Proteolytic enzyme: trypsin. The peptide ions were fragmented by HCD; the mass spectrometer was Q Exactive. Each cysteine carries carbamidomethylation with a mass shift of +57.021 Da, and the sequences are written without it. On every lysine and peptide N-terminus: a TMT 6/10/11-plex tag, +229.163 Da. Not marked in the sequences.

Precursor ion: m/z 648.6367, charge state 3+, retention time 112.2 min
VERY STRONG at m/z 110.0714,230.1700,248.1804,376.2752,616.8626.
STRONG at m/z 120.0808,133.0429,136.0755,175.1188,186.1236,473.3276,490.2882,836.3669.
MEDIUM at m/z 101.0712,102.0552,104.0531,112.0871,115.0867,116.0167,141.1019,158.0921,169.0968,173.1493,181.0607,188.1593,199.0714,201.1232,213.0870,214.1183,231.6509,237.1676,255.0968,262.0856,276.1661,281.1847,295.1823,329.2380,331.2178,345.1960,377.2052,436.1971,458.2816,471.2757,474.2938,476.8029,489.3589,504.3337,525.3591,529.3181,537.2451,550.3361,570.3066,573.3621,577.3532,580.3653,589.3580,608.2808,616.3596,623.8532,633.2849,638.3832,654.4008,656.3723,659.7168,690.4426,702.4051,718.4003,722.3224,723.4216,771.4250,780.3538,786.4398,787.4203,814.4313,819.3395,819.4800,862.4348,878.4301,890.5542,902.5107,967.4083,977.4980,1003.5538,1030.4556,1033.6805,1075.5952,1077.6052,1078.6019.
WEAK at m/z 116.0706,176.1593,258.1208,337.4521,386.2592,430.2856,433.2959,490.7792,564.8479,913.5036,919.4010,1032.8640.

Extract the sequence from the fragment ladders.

Precursor at m/z 648.6367 and 3+, hence neutral mass 1942.888 Da.

For the y series, read from the C-terminus and start from water plus a proton (19.018):
y1 175.1188: +156.1010 = R
y2 276.1661: +101.0473 = T
y3 436.1971: +160.0310 = C(+57.02)
y4 537.2451: +101.0480 = T
y5 608.2808: +71.0357 = A
y6 722.3224: +114.0416 = N
y7 836.3669: +114.0445 = N
y8 967.4083: +131.0414 = M
Taking the last y ion from MH+ leaves 976.49 = a stretch of undetermined residues

From a start of one proton (1.007), the b ions read from the N-terminal end:
b1 377.2052: +376.1979 = M(+15.99) with the terminal +229.16
b2 490.2882: +113.0830 = L/I
b3 589.3580: +99.0698 = V
b4 718.4003: +129.0423 = E
b5 878.4301: +160.0298 = C(+57.02)
b6 977.4980: +99.0679 = V

The match is M[+15.9949]IVECVMNNATCTR (calculated mass 1942.894 Da). The masses do not tell L from I, so that choice is not read from the ladders.

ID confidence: 99%
Assignments:
tag ion: 230.17
imm C(cam): 133.04
y1: 175.12
y7: 836.37
b2: 490.29
b4: 718.40
imm M: 104.05
b3: 589.36
imm E: 102.06
y5: 608.28
y4: 537.25
b5: 878.43
y1-NH3: 158.09
y6: 722.32
y8: 967.41
b4-CH4SO: 654.40
b5-CH4SO: 814.43
b1: 377.21
y3: 436.20
y7-NH3: 819.34
imm R-NH3: 112.09
b3-CH4SO: 525.36
y2: 276.17
b6: 977.50
b6-CH4SO: 913.50